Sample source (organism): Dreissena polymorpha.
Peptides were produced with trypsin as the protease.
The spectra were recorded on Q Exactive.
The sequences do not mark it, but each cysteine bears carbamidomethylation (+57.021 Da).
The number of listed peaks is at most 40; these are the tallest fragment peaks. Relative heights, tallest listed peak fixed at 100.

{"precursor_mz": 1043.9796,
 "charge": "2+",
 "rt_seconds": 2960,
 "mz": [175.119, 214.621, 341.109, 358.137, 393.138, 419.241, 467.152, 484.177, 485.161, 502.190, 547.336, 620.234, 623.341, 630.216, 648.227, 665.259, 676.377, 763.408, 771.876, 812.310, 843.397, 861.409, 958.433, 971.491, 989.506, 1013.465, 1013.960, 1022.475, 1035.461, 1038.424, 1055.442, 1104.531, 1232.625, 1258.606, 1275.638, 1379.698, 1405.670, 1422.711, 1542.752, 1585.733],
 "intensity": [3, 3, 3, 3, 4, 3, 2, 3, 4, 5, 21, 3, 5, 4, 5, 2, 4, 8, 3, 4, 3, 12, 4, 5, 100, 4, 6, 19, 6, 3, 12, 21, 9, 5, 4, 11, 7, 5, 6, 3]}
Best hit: GSQNDYFK[+43.0058]DPESEPFRK
Chance of being right: 0.90
Runners-up: nothing close
Modified residues: carbamylation on K8 | Calculated monoisotopic mass: 2085.9392 Da | Matched intensity: 64% | Bond coverage: 8 of 16 | From protein: RRM domain-containing protein (DPMN_075647, A0A9D3YKS8) | Residues: 31-47 | Measured neutral mass: 2085.945 Da | Order not shown by the fragments: G1-D5, P10-E11, P14-K17
Assignments:
  358.137 QND internal
  393.138 NDY internal
  484.177 b5-H2O
  485.161 b5-NH3
  502.190 b5
  547.336 y4
  648.227 b6-NH3
  665.259 b6
  676.377 y5
  763.408 y6
  812.310 b7
  971.491 y8-H2O
  989.506 y8
  1035.461 precursor-NH3++
  1104.531 y9
  1258.606 y10-NH3
  1275.638 y10
  1405.670 y11-NH3
  1422.711 y11